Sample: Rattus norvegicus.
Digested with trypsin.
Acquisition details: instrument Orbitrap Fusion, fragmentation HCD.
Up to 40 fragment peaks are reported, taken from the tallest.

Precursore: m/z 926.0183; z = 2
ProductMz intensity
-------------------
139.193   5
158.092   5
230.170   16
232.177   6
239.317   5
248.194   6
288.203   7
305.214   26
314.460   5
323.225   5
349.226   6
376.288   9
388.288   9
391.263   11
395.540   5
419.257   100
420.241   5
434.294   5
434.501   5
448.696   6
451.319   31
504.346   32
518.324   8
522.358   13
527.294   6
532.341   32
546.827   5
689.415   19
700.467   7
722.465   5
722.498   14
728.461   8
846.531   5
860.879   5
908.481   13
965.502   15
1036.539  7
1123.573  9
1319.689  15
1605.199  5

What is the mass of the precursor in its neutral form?
1850.022 Da [(m/z − 1.00728) × 2].

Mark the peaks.
* 305.21 = tag ion
* 391.26 = a1
* 419.26 = b1
* 434.29 = y1-17
* 451.32 = y1
* 504.35 = a2
* 522.36 = y2
* 532.34 = b2
* 700.47 = a4
* 728.46 = b4
* 908.48 = y5
* 965.50 = y6
* 1036.54 = y7
* 1123.57 = y8
* 1319.69 = y10

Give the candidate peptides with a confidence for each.
[TMTpro]-NIPVSAGPC[Carbamidomethyl]EAK[TMTpro] - 99%

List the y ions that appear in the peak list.
y1, y2, y5, y6, y7, y8 and y10.